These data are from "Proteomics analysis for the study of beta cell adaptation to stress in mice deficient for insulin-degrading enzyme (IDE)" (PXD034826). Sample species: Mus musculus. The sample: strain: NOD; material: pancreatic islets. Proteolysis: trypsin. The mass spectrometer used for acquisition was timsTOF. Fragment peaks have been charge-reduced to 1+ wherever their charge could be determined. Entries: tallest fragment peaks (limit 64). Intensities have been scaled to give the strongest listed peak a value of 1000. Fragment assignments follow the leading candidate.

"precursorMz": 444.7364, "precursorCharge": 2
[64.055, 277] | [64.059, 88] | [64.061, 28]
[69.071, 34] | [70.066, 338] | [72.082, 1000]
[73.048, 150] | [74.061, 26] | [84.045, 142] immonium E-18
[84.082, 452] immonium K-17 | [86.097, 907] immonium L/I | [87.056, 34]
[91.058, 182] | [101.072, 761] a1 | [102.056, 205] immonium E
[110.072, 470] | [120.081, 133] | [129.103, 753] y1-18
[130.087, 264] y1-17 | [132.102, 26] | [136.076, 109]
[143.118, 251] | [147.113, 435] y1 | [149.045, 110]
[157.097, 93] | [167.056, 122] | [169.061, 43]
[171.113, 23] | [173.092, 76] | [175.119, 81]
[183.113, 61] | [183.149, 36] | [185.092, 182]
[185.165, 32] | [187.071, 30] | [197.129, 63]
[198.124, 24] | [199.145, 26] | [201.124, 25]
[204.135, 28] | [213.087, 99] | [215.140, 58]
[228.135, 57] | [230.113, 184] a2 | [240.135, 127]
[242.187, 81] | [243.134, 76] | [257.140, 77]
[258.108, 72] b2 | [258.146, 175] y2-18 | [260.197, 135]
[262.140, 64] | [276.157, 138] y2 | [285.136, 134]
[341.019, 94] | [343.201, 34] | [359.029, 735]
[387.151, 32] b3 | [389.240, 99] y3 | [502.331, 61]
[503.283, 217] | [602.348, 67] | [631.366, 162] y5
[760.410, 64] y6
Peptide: [Carbamidomethyl]-AEEILEK
Conf.: 90%
Other contenders: none
Modifications: carbamidomethylation on the N-terminus
Elemental formula: C38H65N9O15
Theoretical neutral mass: 887.4600 Da
Precursor mass error: -2.0 ppm
Backbone bonds with an ion: 6 of 6
Species: Mus musculus
Precursor neutral mass: 887.458 Da